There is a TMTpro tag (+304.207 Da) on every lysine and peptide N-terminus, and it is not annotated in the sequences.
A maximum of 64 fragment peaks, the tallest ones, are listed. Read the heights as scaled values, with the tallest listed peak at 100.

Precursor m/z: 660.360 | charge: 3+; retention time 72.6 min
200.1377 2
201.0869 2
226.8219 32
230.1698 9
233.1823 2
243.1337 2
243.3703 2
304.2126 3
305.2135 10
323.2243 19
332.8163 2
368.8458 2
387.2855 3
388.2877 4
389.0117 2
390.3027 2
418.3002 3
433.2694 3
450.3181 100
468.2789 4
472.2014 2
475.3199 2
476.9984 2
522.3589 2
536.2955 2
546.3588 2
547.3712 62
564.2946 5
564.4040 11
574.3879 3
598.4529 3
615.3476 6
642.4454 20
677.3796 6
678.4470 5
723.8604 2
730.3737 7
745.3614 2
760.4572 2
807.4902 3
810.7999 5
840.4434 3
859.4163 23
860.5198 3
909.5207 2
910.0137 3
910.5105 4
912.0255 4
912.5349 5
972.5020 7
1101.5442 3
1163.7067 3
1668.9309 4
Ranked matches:
#1 YFN[+0.9840]ELEAENIK	firm, 99%
Molecular formula: C78[13C]14H141N15[15N]4O28
Calculated monoisotopic mass: 1978.0545 Da
Precursor neutral mass: 1978.058 Da
Stretches of unproven order: I10-K11
Labelled peaks:
200.1377 2 ?
201.0869 2 ?
226.8219 32 ?
230.1698 9 ?
233.1823 2 ?
243.1337 2 ?
243.3703 2 ?
304.2126 3 ?
305.2135 10 intact tag
323.2243 19 ?
332.8163 2 ?
368.8458 2 ?
387.2855 3 ?
388.2877 4 ?
389.0117 2 ?
390.3027 2 ?
418.3002 3 ?
433.2694 3 ?
450.3181 100 ?
468.2789 4 b(1)
472.2014 2 ?
475.3199 2 ?
476.9984 2 ?
522.3589 2 ?
536.2955 2 ?
546.3588 2 ?
547.3712 62 ?
564.2946 5 ?
564.4040 11 y(2)
574.3879 3 ?
598.4529 3 ?
615.3476 6 b(2)
642.4454 20 ?
677.3796 6 ?
678.4470 5 y(3)
723.8604 2 ?
730.3737 7 b(3)
745.3614 2 ?
760.4572 2 ?
807.4902 3 y(4)
810.7999 5 ?
840.4434 3 ?
859.4163 23 b(4)
860.5198 3 y(5)-H2O
909.5207 2 ?
910.0137 3 ?
910.5105 4 ?
912.0255 4 ?
912.5349 5 ?
972.5020 7 b(5)
1101.5442 3 b(6)
1163.7067 3 ?
1668.9309 4 ?

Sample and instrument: The sample was digested using trypsin. Instrument used: Orbitrap Fusion Lumos.